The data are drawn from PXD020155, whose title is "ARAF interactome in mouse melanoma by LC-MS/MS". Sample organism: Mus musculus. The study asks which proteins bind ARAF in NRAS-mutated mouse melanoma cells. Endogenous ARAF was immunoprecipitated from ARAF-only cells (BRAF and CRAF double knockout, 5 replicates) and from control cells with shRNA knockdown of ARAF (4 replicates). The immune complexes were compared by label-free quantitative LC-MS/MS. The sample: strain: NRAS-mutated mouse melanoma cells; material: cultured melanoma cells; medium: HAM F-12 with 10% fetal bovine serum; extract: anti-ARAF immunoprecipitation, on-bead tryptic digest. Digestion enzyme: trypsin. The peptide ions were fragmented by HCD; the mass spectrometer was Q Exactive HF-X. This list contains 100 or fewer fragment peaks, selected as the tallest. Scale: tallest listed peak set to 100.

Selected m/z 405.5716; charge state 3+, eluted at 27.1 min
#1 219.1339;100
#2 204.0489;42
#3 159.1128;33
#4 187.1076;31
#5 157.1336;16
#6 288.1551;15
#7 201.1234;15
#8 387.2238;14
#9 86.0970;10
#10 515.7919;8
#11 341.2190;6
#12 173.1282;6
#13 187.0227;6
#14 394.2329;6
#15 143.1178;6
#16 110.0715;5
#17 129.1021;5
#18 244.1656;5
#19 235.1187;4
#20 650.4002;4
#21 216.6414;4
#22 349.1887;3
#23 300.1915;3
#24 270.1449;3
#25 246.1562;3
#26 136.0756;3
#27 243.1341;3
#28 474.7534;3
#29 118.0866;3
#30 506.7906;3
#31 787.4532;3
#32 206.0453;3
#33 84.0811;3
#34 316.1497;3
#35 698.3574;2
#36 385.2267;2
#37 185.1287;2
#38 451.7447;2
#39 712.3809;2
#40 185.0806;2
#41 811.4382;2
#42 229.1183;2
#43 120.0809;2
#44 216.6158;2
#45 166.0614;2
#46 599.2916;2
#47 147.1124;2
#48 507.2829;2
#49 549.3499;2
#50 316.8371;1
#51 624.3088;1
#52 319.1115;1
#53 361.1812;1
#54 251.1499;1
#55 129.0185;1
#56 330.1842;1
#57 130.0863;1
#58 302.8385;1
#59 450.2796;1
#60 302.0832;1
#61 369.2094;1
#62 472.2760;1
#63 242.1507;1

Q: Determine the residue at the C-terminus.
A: K, lysine.

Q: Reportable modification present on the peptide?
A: No modifications to list.

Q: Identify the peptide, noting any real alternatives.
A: AISGVHTVRFK
P(correct): 0.99

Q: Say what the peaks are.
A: 147.1124 is y1, 450.2796 is y3, 549.3499 is y4, 650.4002 is y5, 787.4532 is y6, 394.2329 is y6^2, 472.2760 is y8^2, 515.7919 is y9^2, 185.1287 is b2, 129.1021 is y1-H2O, 130.0863 is y1-NH3, 385.2267 is y6-H2O^2, 506.7906 is y9-H2O^2, 507.2829 is y9-NH3^2, 157.1336 is a2, 244.1656 is a3, 84.0811 is K-NH3 immonium, 86.0970 is L/I immonium, 110.0715 is H immonium, 120.0809 is F immonium
Likely also present: GIPHLVTHDAR (3+), giving 246.1562 is y2, 361.1812 is y3, 599.2916 is y5, 698.3574 is y6, 811.4382 is y7